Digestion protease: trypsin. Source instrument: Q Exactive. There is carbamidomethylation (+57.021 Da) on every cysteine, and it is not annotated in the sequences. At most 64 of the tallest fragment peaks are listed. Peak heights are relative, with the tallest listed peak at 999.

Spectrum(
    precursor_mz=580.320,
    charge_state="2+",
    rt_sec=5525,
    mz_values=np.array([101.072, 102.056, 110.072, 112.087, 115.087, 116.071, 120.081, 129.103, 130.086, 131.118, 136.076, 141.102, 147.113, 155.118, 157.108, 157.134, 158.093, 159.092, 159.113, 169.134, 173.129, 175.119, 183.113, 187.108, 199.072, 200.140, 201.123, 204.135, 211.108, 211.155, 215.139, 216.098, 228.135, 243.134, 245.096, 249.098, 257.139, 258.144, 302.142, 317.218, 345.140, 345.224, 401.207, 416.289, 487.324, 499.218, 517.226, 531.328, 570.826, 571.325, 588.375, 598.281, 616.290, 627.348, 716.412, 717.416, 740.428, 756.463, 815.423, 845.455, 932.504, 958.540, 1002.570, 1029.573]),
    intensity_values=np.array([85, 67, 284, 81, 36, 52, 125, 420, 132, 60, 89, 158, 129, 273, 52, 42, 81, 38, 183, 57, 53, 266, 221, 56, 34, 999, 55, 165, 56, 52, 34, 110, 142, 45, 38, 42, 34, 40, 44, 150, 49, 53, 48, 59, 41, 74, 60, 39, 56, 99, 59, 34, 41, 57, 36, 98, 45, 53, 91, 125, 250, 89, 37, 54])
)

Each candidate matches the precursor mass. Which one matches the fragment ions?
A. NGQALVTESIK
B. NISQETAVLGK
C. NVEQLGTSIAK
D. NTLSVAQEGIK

B.

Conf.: 99%
Assignments: 101.072 Imm-Q, 102.056 Imm-E, 129.103 y1-H2O, 130.086 y1-NH3, 147.113 y1, 187.108 y2-NH3, 200.140 a2, 204.135 y2, 211.108 b2-NH3, 228.135 b2, 317.218 y3, 345.140 int SQE, 401.207 int ETAV, 416.289 y4, 487.324 y5, 588.375 y6, 717.416 y7, 932.504 y9